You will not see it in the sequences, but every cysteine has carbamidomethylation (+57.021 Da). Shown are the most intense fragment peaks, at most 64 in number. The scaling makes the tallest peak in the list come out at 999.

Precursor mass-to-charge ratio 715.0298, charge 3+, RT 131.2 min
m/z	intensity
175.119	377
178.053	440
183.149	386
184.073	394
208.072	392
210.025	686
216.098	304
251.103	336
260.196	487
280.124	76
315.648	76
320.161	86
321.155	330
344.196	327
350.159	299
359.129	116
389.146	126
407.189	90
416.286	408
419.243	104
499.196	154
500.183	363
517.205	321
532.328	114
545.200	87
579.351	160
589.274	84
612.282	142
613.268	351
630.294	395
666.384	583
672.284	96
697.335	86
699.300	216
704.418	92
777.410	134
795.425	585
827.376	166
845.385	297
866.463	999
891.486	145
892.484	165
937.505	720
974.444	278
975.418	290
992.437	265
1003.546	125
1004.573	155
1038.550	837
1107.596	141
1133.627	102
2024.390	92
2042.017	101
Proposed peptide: QMEQISQFLTAAESYGVIK
Chance of being right: 0.99
Could also be: none
Modified residues: none; Molecular formula: C95H151N23O31S; Intensity explained: 62%; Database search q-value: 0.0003; Taxon: Salmo salar; Residues whose order the peaks leave open: Q1-E3, S6-Q7, G16-V17, I18-K19
Peak annotations:
  260.196 y2
  416.286 y4
  579.351 y5
  666.384 y6
  795.425 y7
  866.463 y8
  937.505 y9
  1038.550 y10
  389.146 b3
  517.205 b4
  630.294 b5
  845.385 b7
  992.437 b8
  777.410 y7-18
  1133.627 y11-18
  499.196 b4-18
  500.183 b4-17
  612.282 b5-18
  613.268 b5-17
  699.300 b6-18
  827.376 b7-18
  974.444 b8-18
  975.418 b8-17
  216.098 int SQ
  251.103 int SY
  320.161 int YGV

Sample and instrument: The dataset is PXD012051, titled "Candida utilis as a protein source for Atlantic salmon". The sample derives from Salmo salar. The sample: material: blood plasma. The protease here was trypsin. Spectrometer: Q Exactive.